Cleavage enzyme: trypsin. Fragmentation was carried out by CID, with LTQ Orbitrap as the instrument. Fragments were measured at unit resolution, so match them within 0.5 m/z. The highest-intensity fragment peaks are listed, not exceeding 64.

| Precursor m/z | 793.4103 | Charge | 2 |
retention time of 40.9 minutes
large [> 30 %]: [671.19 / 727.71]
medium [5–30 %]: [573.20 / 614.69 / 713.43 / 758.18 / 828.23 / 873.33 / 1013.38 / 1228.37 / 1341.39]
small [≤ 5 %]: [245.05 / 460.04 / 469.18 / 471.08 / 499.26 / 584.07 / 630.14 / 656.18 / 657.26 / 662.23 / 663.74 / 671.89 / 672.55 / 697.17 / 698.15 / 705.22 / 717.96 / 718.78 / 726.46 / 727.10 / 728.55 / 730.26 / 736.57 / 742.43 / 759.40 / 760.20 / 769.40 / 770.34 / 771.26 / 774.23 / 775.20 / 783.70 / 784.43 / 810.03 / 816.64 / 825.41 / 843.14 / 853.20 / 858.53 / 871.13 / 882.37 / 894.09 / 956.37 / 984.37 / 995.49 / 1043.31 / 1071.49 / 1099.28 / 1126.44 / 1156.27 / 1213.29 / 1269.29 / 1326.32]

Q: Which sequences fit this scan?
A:
* GAMAELGKDPEEILL [99%]

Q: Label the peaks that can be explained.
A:
b14++ 727.71
b13++ 671.19
b13 1341.39
b12++ 614.69
b12 1228.37
y6 713.43
b8 758.18
b9 873.33
y9 1013.38
b6 573.20
y7 828.23
y8 956.37
b7 630.14
parent-H2O++ 784.43
b11 1099.28
b5 460.04

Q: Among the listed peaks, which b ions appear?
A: b5, b6, b7, b8, b9, b11, b12, b13 and b14.

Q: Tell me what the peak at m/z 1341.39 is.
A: The peak at m/z 1341.39 comes from b13, that is, the first 13 residues (GAMAELGKDPEEI), charge 1+.